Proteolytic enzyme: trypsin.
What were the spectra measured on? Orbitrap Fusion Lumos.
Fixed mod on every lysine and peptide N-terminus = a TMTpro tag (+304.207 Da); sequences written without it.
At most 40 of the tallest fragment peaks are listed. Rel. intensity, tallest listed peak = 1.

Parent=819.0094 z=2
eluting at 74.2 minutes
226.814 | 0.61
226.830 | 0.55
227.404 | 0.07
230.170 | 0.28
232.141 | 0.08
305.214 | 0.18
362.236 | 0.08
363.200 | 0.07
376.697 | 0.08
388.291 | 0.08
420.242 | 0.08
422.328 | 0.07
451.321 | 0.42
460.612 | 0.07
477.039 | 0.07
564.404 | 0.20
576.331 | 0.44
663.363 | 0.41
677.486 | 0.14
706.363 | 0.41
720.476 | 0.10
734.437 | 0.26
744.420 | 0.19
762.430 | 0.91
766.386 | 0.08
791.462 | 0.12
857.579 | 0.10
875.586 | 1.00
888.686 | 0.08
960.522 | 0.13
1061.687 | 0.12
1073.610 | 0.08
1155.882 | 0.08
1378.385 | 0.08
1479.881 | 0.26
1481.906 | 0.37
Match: GVDSVPTLLK (confidence 99%)
PTMs: only the fixed ones; Monoisotopic mass: 1636.0057 Da; Share of listed intensity explained: 56%; Bond coverage: 7 of 9; Measured neutral mass: 1636.004 Da; Order not fixed by the main ion series: V2-D3, P6-T7
Peak identities: y1 = 451.321; y2 = 564.404; y3 = 677.486; y5 = 875.586; y7 = 1061.687; b1 = 362.236; b3 = 576.331; b4 = 663.363; b5 = 762.430; b7 = 960.522; b8 = 1073.610; y5-H2O = 857.579; b5-H2O = 744.420; a5 = 734.437; whole tag = 305.214